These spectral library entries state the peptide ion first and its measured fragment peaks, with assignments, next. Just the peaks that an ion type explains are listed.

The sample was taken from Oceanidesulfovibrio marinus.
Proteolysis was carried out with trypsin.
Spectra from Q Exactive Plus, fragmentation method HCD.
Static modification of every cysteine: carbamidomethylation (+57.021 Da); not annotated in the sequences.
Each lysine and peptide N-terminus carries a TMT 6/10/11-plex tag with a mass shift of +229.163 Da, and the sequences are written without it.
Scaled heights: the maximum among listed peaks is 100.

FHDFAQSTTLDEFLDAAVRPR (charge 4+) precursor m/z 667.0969
101.071	12	imm. Q
110.071	4	imm. H
120.081	38	imm. F
175.119	5	y1
230.170	6	tag ion
257.652	18	b2++
272.171	10	y2
315.165	100	b3++
335.211	30	y6++
377.238	7	b1
388.699	58	b4++
424.218	40	b5++
449.267	4	y8++
488.248	30	b6++
514.297	11	b2
522.758	12	b7-H2O++
522.801	11	y9++
531.763	7	b7++
578.313	5	y10-H2O++
587.322	32	y10++
629.324	38	b3
644.835	29	y11++
652.386	4	y6-NH3
669.415	23	y6
701.378	22	y12++
751.901	27	y13++
767.416	5	y7-NH3
776.394	14	b4
802.426	24	y14++
845.941	45	y15++
847.431	27	b5
901.459	14	y16-NH3++
909.971	13	y16++
945.487	7	y17++
945.991	11	y17++ isotope
975.487	4	b6
Reliability: 99%

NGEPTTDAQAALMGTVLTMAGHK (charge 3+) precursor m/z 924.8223
101.071	9	imm. Q
110.071	10	imm. H
200.103	21	AQ internal
230.170	26	tag ion
271.139	12	AQA internal
321.200	11	y4++
376.275	71	y1
386.720	9	y5++
415.182	14	PTTD internal
437.244	22	y6++
493.785	18	y7++
513.334	45	y2
530.276	100	b3
543.320	9	y8++
570.355	87	y3
593.844	12	y9++
614.276	14	PTTDAQ internal
622.354	13	y10++
641.392	70	y4
687.874	12	y11++
728.378	18	b5
772.432	45	y5
829.424	18	b6
873.481	72	y6
918.816	10	p-H2O+++
944.451	29	b7
986.565	75	y7
1015.487	27	b8
1085.634	19	y8
1143.548	18	b9
1186.686	15	y9
1214.584	18	b10
1243.702	49	y10
1285.621	35	b11
1374.744	27	y11
1398.705	19	b12
1487.828	10	y12
1529.750	9	b13
Reliability: 99%